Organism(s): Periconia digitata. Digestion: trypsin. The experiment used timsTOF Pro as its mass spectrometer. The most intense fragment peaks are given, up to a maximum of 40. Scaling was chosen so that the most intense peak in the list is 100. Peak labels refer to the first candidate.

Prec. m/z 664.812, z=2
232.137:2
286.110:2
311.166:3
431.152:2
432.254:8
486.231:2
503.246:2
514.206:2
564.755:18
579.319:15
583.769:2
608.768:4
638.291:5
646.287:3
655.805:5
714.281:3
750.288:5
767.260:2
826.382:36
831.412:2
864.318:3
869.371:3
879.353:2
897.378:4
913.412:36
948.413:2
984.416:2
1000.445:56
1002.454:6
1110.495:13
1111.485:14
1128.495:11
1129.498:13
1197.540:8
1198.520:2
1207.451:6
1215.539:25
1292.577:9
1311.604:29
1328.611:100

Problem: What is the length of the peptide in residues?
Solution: 12 residues in total.

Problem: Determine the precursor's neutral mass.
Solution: Applying (m/z − 1.00728) × 2 yields 1327.609 Da.

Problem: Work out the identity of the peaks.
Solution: 232.137 -> y2 +GR, 432.254 -> y4 +SI, 579.319 -> y5 +F, 826.382 -> y7 +C(cam)S, 913.412 -> y8 +S, 1000.445 -> y9 +S, 1128.495 -> y10 +Q, 564.755 -> y10++, 1215.539 -> y11 +S, 503.246 -> b5, 897.378 -> b8 +C(cam)SF, 984.416 -> b9 +S, 1110.495 -> y10-H2O, 1111.485 -> y10-NH3, 1197.540 -> y11-H2O, 1198.520 -> y11-NH3, 311.166 -> b3-H2O, 879.353 -> b8-H2O, 869.371 -> a8, 655.805 -> precursor-H2O++, 1328.611 -> precursor, 1129.498 -> y10 iso1

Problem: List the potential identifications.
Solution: LSQSSC(cam)SFSIGR - 99%

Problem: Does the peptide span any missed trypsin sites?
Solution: No, none.